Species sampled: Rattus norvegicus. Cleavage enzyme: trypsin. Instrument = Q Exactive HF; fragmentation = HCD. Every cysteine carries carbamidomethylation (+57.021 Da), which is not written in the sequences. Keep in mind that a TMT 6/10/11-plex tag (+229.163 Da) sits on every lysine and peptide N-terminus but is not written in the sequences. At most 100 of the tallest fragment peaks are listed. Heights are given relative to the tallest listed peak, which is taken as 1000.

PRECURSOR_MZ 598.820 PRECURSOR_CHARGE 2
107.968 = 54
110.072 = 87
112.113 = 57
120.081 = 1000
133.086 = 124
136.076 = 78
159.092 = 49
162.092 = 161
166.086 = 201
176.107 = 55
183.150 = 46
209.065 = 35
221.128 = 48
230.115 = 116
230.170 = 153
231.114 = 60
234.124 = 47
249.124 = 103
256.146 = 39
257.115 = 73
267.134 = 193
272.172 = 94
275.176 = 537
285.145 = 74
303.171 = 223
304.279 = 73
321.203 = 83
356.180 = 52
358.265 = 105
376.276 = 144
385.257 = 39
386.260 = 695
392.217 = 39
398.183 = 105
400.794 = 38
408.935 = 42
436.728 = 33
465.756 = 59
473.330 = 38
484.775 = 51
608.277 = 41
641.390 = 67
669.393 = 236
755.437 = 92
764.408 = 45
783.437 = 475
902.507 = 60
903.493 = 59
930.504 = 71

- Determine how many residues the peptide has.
  The peptide has 8 residues.

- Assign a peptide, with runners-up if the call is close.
  GVPWNFTF [confident]

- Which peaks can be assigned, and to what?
  120.081 is imm(F); 159.092 is imm(W); 166.086 is y(1); 230.170 is cleaved tag; 249.124 is y(2)-H2O; 267.134 is y(2); 358.265 is a(2); 386.260 is b(2); 398.183 is PWN internal; 669.393 is b(4); 755.437 is a(5); 783.437 is b(5); 902.507 is a(6); 930.504 is b(6)

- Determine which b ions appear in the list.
  b2, b4, b5 and b6.

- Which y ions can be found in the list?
  y1 and y2.